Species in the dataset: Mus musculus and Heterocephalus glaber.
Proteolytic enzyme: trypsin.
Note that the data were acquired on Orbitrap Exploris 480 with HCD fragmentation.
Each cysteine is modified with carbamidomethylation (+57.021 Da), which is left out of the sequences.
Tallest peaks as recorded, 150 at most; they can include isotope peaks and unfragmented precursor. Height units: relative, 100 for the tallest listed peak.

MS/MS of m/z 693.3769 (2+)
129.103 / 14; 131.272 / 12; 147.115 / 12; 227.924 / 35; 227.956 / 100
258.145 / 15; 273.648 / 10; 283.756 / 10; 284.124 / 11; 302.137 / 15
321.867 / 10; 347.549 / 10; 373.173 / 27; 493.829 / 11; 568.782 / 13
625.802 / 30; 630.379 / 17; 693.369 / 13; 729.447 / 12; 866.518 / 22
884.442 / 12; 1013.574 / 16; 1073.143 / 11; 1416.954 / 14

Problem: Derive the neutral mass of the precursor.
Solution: 1384.739 Da, the result of (m/z minus 1.00728) times 2.

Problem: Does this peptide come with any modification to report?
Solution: Yes, record acetylation on the N-terminus.

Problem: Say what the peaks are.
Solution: 147.115 y(1), 630.379 y(6), 729.447 y(7), 866.518 y(8), 1013.574 y(9), 302.137 b(3), 373.173 b(4), 884.442 b(9), 129.103 y(1)-18, 258.145 y(2)-18, 284.124 b(3)-18

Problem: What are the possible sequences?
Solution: [+42.0106]-STAAFHVAGLLEK [0.99]

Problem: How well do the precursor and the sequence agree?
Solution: m/z calculated: 693.3748. Resulting error: +3.0 ppm.

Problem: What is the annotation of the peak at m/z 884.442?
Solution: m/z 884.442 is identified as b(9), representing the first 9 residues (STAAFHVAG), charge 1+.